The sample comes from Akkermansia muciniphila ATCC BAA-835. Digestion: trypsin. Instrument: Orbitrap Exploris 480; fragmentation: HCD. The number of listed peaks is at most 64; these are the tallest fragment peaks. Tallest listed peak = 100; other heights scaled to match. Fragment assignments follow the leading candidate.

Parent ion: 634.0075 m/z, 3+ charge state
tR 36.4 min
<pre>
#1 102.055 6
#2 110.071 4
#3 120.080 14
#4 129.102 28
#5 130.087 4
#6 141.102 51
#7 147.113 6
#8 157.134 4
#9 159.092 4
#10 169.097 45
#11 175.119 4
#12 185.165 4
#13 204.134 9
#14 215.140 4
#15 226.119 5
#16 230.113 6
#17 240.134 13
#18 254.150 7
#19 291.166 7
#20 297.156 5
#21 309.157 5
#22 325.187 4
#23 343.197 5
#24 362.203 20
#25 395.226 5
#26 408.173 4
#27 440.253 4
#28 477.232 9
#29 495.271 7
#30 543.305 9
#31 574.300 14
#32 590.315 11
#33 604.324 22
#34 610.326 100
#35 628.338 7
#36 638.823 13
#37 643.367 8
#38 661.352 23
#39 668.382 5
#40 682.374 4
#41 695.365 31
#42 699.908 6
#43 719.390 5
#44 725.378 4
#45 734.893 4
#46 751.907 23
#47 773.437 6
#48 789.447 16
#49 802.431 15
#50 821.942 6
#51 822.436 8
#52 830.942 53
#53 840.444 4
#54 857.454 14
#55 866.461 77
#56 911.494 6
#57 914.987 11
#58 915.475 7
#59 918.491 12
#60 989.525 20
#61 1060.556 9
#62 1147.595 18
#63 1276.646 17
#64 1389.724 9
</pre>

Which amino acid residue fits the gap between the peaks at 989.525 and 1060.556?
The peaks are 71.031 apart, matching alanine (A) with residue mass 71.037.

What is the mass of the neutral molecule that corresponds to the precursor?
Mass (neutral) 1899.001 Da, computed as (m/z − 1.00728) × 3.

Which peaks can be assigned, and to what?
y1 +K at 147.11, y2 +G at 204.13, y3 +S at 291.17, y4 +A at 362.20, y5 +D at 477.23, y6 +L at 590.32, y7 +A at 661.35, y8 +K at 789.45, y8^2+ at 395.23, y9 +E at 918.49, y10 +A at 989.53, y10^2+ at 495.27, y11 +A at 1060.56, y12 +S at 1147.60, y12^2+ at 574.30, y13 +E at 1276.65, y13^2+ at 638.82, y14 +L at 1389.72, y14^2+ at 695.37, y15^2+ +L at 751.91, y16^2+ +T at 802.43, y17^2+ +G at 830.94, y18^2+ +A at 866.46, y19^2+ +P at 914.99, y19^3+ at 610.33, b2 +AP at 169.10, b3 +A at 240.13, b4 +G at 297.16, b9 at 840.44, y1-H2O at 129.10, y1-NH3 at 130.09, y5-H2O^2+ at 230.11, y17-H2O^2+ at 821.94, y18-H2O^2+ at 857.45, b9-H2O at 822.44, a2 at 141.10, int. TL at 215.14, int. PAG at 226.12, int. AGTL at 343.20, int. PAGTL at 440.25, imm E at 102.06

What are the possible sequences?
1) APAGTLLESAAEKALDASGK - 99%